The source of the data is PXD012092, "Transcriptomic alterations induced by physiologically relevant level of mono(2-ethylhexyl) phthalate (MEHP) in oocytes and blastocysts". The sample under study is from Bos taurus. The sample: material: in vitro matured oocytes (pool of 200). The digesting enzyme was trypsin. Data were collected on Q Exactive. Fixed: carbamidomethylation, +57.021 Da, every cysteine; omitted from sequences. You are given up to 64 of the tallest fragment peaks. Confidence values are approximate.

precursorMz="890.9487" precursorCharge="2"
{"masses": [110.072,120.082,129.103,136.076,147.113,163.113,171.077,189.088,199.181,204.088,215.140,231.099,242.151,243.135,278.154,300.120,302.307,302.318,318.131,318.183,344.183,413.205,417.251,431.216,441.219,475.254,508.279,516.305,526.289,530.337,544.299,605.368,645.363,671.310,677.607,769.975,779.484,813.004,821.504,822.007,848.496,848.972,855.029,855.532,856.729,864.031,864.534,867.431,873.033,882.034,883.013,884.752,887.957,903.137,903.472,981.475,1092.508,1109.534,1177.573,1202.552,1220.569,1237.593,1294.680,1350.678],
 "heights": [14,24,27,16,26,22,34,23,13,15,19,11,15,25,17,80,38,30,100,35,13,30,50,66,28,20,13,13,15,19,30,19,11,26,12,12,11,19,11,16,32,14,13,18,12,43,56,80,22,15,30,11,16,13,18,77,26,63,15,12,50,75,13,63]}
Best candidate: STELLQQNPVTEYMK (99%)
Molecular formula: C77H125N19O27S; Calculated monoisotopic mass: 1779.8713 Da; Precursor mass error: +6.5 ppm; Share of listed intensity explained: 58%; Bond coverage: 11 of 14; Source protein: Cullin-1 (LOC112446327, A0AAA9TP30); Position in protein: 239-253; Neutral mass: 1779.883 Da; Residues the ladder does not order: S1-T2, P9-V10, T11-E12
Fragment matches:
318.131	b3
867.431	y7
300.120	b3-H2O
981.475	y8
1237.593	y10
431.216	b4
1109.534	y9
1350.678	y11
1220.569	y10-NH3
171.077	b2-H2O
413.205	b4-H2O
544.299	b5
441.219	y3
129.103	y1-H2O
671.310	y5
1092.508	y9-NH3
147.113	y1
243.135	internal-EL
189.088	b2
215.140	internal-EL-CO
278.154	y2
136.076	Y immonium
242.151	internal-LQ
526.289	b5-H2O
344.183	internal-TEL
516.305	a5
231.099	internal-TE